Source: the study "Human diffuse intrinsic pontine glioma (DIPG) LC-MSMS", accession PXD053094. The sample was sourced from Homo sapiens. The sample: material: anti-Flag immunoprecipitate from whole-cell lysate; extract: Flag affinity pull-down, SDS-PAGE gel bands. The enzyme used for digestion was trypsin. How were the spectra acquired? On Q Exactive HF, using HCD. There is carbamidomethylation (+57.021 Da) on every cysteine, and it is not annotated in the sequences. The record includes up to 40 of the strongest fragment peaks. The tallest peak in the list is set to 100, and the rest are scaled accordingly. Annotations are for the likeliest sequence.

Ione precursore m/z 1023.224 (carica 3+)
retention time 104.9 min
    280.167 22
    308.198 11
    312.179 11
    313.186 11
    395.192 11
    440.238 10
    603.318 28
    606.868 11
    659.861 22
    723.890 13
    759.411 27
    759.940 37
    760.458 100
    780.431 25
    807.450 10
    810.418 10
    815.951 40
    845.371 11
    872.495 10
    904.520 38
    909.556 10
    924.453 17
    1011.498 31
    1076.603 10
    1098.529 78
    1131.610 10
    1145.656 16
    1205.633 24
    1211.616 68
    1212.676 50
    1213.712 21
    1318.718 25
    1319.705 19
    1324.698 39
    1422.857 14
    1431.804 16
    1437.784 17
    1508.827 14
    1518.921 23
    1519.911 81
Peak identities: y_2 +HR 312.18 | y_3 +Q 440.24 | y_6 +QEL 810.42 | y_8 +SN 1011.50 | y_9 +S 1098.53 | y_10 +L 1211.62 | y_11 +L 1324.70 | y_12 +L 1437.78 | y_13 +A 1508.83 | b_10 1205.63 | b_10 2+ 603.32 | b_11 +I 1318.72 | b_11 2+ 659.86 | b_12 +L 1431.80 | b_13 2+ +Q 780.43 | b_14 2+ +A 815.95 | b_15 2+ +L 872.50 | b_7-H2O 759.41 | int LQA 313.19
ID: IPQVTTHWLEILQALLLSSNQELQHR, 0.99
Modifications: none
Elemental formula: C138H223N39O40
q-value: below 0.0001
Neutral mass: 3066.650 Da